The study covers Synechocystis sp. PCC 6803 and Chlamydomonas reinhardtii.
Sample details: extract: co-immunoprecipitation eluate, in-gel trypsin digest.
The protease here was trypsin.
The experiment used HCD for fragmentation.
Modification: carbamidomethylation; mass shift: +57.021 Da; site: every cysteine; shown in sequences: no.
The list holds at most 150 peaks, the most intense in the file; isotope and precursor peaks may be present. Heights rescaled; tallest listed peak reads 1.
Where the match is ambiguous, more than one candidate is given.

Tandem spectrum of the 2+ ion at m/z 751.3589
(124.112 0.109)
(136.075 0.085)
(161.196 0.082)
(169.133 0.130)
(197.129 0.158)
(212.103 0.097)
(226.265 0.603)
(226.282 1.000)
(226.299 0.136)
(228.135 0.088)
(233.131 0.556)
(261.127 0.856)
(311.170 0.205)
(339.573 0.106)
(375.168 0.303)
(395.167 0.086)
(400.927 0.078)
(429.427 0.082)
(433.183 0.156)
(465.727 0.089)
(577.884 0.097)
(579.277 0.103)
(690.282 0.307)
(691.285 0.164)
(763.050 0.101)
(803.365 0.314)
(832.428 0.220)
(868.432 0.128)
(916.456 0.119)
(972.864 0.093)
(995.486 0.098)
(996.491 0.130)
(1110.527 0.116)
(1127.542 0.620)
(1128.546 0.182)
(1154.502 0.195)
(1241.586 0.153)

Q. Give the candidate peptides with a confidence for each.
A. {"M(ox)LNPNIIGAEHYN": "99%"}

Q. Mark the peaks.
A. b2 261.127, y10 1127.542, a2 233.131, y7 803.365, y6 690.282, b3 375.168, b3-CH4SO 311.170, y10 isotope 1128.546, y6 isotope 691.285, b2-CH4SO 197.129, y3 433.183, y11 1241.586, y8 916.456, y10-NH3 1110.527, int. NP 212.103, int. LN 228.135, int. GAEH 395.167, Y immonium 136.075

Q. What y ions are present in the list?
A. y3, y6, y7, y8, y10 and y11.

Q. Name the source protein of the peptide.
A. ATP synthase subunit beta, mitochondrial (ATP2, P38482, Chlamydomonas reinhardtii), residues 386 to 398.